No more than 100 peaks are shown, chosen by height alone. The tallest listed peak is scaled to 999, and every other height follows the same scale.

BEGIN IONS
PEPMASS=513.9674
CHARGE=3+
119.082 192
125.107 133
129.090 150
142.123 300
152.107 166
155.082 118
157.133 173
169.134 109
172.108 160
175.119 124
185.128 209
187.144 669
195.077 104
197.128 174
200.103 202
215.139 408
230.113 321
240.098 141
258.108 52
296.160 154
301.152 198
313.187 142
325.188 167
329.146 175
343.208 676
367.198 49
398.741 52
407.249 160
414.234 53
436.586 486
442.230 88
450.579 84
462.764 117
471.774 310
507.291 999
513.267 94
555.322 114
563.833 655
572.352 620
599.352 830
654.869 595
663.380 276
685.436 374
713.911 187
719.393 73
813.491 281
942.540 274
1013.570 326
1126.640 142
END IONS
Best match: LTQALAEQLTKPAR, probability 99%
Modified residues: none; Precursor mass error: +1.5 ppm; Order not fixed by the main ion series: Q3-A4, T10-K11, P12-A13
Annotated peaks: 157.133 (int. AL-CO) | 172.108 (y3++) | 175.119 (y1) | 185.128 (int. AL) | 187.144 (a2) | 197.128 (b2-H2O) | 200.103 (int. QA) | 215.139 (b2) | 230.113 (int. TQ) | 240.098 (int. EQ-H2O) | 258.108 (int. EQ) | 301.152 (int. TQA) | 313.187 (int. QAL) | 325.188 (b3-H2O) | 329.146 (int. AEQ) | 343.208 (y3) | 398.741 (y7-NH3++) | 407.249 (y7++) | 414.234 (b4) | 442.230 (int. LAEQ) | 462.764 (y8-H2O++) | 471.774 (y8++) | 507.291 (y9++) | 555.322 (y5-NH3) | 563.833 (y10++) | 572.352 (y5) | 599.352 (b11++) | 654.869 (y12-NH3++) | 663.380 (y12++) | 685.436 (y6) | 713.911 (y13++) | 813.491 (y7) | 942.540 (y8) | 1013.570 (y9)

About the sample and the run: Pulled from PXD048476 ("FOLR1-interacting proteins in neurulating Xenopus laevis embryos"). Sampled organism(s): Xenopus laevis. The study asks how folate receptor 1 (FOLR1) acts during neural tube formation beyond its role in folate transport. FOLR1 was immunoprecipitated from lysates of neurulating Xenopus laevis embryos, and the co-precipitated proteins were identified by LC-MS/MS. Control immunoprecipitations used anti-GFP antibody or normal rabbit IgG. Proteins were digested with trypsin. The peptides were measured on Q Exactive.